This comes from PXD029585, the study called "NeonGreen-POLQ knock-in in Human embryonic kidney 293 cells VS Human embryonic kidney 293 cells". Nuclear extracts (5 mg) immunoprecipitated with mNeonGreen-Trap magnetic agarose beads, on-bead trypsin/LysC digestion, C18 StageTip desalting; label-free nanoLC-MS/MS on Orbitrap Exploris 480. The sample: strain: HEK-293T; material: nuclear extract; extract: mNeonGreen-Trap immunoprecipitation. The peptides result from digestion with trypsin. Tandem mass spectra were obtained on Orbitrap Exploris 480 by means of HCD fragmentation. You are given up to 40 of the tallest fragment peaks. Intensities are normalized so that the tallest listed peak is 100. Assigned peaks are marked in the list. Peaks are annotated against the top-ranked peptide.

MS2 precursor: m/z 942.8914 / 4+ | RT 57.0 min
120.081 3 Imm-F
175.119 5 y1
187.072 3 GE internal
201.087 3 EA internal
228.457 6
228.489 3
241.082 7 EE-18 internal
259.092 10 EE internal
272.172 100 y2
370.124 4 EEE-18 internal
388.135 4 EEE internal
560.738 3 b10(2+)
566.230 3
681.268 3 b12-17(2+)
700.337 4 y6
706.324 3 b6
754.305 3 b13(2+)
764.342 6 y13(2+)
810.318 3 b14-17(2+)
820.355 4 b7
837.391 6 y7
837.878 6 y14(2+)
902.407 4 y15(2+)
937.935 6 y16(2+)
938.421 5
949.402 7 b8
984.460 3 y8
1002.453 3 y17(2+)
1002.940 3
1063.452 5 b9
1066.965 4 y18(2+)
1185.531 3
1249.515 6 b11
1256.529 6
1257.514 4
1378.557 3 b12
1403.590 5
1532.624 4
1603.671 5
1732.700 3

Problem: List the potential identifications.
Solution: SSVM(ox)RENENGEEEEEEAEFGEEDLFHQQGDPR, 99%

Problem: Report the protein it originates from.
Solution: Lamin-B2 (LMNB2, Q03252), residues 580 to 611.